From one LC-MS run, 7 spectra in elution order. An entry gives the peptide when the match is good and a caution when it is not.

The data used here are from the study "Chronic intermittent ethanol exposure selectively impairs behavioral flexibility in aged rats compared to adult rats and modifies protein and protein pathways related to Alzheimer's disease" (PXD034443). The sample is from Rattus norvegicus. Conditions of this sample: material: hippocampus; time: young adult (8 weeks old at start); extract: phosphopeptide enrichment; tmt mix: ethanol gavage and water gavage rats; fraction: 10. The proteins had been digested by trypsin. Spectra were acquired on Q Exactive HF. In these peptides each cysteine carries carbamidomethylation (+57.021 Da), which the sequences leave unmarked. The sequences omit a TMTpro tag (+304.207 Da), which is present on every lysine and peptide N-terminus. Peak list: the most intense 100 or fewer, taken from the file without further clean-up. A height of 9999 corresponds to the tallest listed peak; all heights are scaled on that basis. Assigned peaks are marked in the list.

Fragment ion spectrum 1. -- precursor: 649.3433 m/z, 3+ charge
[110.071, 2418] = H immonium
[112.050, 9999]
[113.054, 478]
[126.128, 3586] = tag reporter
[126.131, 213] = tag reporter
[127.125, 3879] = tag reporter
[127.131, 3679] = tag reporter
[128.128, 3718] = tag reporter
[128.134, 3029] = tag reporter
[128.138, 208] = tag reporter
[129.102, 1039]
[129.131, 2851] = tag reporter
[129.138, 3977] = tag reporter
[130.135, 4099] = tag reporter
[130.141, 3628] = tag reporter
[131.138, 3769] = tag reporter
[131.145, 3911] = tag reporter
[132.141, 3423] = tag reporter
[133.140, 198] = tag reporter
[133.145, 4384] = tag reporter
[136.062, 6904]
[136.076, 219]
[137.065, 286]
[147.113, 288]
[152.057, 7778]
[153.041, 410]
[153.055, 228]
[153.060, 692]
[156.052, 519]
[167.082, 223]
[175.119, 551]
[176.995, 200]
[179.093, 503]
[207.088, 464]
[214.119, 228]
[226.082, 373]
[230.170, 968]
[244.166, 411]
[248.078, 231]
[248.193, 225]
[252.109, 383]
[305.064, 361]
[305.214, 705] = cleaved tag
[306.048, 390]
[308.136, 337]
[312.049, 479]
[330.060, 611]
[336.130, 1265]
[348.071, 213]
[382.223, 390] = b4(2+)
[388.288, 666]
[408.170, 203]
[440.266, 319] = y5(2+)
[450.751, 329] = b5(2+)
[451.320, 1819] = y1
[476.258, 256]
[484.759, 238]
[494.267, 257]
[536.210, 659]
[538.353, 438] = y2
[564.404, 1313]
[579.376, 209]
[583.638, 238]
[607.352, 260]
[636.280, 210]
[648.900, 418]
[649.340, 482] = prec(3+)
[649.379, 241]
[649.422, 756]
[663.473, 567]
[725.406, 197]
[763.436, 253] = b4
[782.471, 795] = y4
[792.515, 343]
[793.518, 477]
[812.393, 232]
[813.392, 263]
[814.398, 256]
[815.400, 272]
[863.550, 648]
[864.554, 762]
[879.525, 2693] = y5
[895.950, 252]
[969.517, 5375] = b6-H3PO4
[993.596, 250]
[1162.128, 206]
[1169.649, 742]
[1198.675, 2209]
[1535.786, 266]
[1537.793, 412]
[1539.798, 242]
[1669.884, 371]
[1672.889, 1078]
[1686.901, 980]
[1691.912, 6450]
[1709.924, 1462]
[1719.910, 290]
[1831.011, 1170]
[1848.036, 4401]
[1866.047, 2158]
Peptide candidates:
  SSQRHS[Phospho]PPFSK, 99%
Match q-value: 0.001
Protein: B-cell linker protein (Blnk, Q4KM52)
Protein's organism: Rattus norvegicus

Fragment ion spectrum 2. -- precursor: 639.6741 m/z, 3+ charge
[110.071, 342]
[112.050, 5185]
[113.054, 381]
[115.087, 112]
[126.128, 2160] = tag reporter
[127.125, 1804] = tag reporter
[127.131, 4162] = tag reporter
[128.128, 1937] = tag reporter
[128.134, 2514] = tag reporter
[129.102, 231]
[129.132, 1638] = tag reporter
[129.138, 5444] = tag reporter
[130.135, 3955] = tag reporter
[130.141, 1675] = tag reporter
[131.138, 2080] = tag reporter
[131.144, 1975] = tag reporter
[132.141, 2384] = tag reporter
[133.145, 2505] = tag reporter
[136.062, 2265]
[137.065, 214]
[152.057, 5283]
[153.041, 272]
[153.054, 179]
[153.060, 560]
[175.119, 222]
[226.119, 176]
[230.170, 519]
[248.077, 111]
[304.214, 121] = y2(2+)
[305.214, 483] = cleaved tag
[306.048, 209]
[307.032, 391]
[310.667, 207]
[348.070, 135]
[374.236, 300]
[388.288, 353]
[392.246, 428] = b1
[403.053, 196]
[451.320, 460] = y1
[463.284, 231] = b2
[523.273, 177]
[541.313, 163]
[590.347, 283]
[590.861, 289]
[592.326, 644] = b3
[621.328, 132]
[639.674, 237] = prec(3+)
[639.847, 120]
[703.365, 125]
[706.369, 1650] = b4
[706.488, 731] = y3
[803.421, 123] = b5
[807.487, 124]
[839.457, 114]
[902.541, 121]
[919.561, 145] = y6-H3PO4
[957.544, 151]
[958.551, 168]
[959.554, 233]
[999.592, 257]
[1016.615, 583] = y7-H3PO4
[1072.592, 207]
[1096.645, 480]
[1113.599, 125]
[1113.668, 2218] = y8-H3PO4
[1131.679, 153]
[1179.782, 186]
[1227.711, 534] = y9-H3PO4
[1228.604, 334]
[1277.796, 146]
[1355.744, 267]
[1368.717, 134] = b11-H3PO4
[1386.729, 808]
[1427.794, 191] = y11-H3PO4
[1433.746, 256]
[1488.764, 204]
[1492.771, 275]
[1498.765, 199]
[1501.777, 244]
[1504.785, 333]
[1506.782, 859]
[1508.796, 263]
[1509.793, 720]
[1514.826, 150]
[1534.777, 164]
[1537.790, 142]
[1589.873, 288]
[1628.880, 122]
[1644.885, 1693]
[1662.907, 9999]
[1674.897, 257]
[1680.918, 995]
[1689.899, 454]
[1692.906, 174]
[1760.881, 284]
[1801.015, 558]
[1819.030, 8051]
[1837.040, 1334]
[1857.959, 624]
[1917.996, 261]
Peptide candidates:
  SAENPPSGS[Phospho]VRK, 55%
  SAENPPS[Phospho]GSVRK, 35%
Too few site-determining ions to place the modification firmly.
Protein: Mortality factor 4-like protein 2 (Morf4l2, Q6QI89)
Protein's organism: Rattus norvegicus

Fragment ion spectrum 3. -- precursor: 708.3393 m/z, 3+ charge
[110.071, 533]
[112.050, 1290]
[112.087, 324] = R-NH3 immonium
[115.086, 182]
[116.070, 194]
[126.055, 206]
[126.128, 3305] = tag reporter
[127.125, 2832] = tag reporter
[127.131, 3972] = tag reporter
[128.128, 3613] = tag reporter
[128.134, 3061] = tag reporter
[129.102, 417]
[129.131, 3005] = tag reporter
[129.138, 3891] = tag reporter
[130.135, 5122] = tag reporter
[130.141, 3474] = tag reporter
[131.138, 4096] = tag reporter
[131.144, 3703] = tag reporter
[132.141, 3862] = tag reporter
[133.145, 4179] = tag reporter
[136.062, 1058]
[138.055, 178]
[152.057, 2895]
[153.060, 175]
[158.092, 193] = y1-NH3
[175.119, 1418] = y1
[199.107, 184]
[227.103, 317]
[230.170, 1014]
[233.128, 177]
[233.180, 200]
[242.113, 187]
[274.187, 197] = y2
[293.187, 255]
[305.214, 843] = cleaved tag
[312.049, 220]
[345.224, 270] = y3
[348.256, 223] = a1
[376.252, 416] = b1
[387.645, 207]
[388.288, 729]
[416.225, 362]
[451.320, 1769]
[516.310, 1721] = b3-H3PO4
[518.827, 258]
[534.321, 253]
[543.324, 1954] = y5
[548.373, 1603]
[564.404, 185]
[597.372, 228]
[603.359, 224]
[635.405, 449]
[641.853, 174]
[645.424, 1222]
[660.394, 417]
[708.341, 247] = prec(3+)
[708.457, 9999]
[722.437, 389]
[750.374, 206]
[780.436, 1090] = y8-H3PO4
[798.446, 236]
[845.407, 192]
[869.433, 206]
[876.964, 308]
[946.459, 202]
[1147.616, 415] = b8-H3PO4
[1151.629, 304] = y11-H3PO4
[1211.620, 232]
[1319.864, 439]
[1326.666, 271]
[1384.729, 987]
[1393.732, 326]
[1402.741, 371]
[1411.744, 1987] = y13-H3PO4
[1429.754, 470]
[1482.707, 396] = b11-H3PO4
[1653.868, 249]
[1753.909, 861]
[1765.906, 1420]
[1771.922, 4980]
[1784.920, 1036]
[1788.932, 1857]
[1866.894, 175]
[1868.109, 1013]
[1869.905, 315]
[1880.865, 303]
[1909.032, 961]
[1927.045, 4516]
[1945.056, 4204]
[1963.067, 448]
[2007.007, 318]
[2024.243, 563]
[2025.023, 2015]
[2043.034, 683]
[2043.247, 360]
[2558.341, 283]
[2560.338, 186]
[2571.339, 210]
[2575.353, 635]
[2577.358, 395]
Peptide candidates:
  AAS[Phospho]PYSQRPAS[Phospho]PTAVR, 90%
Protein: Plakophilin 4 (Pkp4, F1M2K6)
Protein's organism: Rattus norvegicus

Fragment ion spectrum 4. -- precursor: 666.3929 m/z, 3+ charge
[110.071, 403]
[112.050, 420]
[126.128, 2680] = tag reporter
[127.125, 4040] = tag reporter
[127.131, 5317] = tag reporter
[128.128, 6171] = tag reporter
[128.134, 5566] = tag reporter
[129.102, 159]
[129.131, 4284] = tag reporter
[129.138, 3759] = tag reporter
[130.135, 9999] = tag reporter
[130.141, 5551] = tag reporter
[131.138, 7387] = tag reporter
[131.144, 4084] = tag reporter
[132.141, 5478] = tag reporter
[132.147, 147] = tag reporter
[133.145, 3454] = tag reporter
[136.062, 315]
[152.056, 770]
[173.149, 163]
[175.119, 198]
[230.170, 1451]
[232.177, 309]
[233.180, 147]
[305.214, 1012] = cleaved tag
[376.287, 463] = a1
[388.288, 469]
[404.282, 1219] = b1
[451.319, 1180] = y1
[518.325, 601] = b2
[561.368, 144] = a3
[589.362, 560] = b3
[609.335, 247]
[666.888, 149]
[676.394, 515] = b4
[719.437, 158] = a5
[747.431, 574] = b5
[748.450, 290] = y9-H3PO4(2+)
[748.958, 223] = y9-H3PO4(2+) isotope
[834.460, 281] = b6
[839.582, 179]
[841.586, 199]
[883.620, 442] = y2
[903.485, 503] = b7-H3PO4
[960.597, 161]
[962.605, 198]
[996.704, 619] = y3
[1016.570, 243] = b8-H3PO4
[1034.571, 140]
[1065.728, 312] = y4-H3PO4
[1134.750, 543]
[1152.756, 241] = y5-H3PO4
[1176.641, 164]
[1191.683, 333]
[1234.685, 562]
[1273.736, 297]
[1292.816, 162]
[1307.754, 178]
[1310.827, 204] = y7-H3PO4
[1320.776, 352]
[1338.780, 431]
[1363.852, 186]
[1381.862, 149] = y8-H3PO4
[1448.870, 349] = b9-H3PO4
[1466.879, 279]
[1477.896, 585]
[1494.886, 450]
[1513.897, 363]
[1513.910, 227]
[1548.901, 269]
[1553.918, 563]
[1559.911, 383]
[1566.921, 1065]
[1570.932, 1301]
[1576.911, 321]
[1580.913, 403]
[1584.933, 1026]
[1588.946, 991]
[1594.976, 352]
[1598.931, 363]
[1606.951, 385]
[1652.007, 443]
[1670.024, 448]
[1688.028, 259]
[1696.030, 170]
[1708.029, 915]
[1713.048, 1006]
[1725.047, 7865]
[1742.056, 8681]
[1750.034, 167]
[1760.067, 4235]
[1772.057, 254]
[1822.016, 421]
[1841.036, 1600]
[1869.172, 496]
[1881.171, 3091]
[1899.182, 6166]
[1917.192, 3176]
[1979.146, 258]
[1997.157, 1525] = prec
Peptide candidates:
  VNASASS[Phospho]LKK, 55%
  VNASAS[Phospho]SLKK, 35%
Too few site-determining ions to place the modification firmly.
Protein: Fascin (Fscn1, P85845)
Protein's organism: Rattus norvegicus

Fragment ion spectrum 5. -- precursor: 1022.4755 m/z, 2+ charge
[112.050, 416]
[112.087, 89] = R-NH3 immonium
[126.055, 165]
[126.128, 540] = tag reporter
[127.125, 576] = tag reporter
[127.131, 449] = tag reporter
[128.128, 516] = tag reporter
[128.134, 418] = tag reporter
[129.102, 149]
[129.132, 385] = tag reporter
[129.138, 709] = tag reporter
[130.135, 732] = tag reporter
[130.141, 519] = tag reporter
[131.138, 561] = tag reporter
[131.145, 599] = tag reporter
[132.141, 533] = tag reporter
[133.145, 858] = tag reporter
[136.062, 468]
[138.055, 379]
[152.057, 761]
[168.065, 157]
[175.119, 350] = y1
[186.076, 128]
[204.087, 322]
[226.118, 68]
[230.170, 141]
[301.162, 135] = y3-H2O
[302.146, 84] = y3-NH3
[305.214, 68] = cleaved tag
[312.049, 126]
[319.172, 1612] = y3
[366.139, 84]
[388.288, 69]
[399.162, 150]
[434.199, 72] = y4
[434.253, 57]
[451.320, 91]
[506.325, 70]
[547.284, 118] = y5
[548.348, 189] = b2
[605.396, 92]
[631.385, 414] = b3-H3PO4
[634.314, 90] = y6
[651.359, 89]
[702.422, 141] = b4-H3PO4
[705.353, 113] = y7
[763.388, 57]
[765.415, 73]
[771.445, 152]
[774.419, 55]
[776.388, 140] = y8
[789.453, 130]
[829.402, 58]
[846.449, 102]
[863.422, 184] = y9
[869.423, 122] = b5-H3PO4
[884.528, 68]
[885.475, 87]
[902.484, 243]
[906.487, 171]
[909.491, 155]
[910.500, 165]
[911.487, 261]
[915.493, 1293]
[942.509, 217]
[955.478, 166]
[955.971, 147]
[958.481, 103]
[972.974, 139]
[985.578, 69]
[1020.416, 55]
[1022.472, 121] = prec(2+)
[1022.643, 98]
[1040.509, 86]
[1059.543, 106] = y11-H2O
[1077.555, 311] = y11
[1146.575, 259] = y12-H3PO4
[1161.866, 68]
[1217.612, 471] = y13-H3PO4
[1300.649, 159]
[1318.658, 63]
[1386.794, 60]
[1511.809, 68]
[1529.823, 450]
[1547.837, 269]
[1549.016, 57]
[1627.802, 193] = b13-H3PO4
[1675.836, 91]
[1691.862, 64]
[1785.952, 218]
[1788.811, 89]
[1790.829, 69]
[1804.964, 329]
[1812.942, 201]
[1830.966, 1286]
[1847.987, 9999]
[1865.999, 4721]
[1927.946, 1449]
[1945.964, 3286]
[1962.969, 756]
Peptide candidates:
  SRT[Phospho]AS[Phospho]LTSAASIDGSR, 45%
  SRT[Phospho]ASLT[Phospho]SAASIDGSR, 25%
  S[Phospho]RTAS[Phospho]LTSAASIDGSR, 15%
  S[Phospho]RTASLT[Phospho]SAASIDGSR, 5%
Too few site-determining ions to place the modification firmly.
Protein: Protein NDRG2 (Ndrg2, Q8VBU2)
Protein's organism: Rattus norvegicus

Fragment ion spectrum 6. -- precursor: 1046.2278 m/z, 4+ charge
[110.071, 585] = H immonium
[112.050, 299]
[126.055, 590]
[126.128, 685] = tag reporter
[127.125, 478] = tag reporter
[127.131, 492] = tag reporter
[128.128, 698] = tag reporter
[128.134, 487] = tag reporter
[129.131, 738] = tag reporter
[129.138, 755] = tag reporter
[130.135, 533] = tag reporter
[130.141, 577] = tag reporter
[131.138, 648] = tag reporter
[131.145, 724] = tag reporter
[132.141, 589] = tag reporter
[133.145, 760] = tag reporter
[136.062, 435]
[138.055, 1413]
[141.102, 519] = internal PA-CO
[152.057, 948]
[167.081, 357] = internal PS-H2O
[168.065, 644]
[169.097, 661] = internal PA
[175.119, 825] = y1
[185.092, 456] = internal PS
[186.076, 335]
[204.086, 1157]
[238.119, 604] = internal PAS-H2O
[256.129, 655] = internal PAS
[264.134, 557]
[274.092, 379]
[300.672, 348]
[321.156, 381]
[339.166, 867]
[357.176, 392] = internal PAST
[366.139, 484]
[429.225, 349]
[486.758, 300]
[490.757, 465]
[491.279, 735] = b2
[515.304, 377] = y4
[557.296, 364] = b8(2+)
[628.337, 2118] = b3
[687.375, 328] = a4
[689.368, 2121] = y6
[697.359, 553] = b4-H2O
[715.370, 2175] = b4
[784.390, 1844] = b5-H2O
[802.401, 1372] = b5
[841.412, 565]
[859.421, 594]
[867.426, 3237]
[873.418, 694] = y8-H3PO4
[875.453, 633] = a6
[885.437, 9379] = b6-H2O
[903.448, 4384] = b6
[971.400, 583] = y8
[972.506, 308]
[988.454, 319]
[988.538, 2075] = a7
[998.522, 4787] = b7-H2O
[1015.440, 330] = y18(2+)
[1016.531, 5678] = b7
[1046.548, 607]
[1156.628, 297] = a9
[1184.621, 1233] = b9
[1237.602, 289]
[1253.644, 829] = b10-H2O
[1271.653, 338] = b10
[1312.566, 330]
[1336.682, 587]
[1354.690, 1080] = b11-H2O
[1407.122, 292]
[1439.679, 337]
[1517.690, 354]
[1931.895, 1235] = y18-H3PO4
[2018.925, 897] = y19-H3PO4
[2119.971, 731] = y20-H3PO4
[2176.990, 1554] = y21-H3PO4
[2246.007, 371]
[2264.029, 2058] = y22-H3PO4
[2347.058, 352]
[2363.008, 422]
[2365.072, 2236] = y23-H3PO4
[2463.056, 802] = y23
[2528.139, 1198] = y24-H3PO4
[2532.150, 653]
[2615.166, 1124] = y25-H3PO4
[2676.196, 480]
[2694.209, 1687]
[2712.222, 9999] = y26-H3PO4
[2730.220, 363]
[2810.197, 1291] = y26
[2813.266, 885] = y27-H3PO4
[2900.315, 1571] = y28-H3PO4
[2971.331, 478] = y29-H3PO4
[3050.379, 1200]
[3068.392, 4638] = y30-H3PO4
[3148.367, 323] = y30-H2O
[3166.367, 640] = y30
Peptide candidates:
  GEHSSTLPASTPSYTSGTSPTSLSSLEEDS[Phospho]DSSPSRR, 95%
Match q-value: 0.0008
Protein: Protein bassoon (Bsn, O88778)
Protein's organism: Rattus norvegicus

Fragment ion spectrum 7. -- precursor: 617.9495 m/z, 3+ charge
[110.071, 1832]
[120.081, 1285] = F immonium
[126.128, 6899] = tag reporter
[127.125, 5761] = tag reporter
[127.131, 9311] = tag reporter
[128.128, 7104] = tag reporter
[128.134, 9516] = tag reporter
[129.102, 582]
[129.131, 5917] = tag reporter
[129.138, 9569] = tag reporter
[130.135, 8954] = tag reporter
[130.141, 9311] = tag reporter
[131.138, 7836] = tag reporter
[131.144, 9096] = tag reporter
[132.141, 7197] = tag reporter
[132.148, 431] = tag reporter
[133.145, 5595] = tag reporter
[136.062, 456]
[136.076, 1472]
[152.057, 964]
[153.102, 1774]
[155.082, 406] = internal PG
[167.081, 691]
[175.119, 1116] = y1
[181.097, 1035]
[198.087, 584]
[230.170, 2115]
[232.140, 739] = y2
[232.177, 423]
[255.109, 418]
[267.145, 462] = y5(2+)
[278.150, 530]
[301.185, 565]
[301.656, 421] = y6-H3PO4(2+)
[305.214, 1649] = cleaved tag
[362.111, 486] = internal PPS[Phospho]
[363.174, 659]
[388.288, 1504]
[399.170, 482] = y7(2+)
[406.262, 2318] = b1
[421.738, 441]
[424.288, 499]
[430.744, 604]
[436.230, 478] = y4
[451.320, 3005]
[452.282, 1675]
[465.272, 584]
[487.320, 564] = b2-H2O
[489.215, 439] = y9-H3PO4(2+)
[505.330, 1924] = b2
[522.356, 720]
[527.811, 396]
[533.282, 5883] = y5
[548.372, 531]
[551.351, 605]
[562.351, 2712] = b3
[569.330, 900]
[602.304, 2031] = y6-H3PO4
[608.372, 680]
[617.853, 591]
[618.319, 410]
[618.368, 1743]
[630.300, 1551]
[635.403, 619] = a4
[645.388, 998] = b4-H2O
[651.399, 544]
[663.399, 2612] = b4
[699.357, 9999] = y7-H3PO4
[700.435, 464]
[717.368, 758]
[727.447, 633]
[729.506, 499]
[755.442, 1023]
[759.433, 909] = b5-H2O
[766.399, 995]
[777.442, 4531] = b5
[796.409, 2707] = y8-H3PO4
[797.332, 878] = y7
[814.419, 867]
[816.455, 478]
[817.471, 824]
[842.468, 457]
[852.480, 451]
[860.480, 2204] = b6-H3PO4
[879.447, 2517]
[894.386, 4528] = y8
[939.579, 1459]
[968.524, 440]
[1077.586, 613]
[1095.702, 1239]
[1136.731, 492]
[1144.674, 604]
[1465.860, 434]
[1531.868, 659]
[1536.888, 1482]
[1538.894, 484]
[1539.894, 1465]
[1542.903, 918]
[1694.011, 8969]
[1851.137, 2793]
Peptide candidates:
  TVGTNT[Phospho]PPS[Phospho]PGFGR, 99%
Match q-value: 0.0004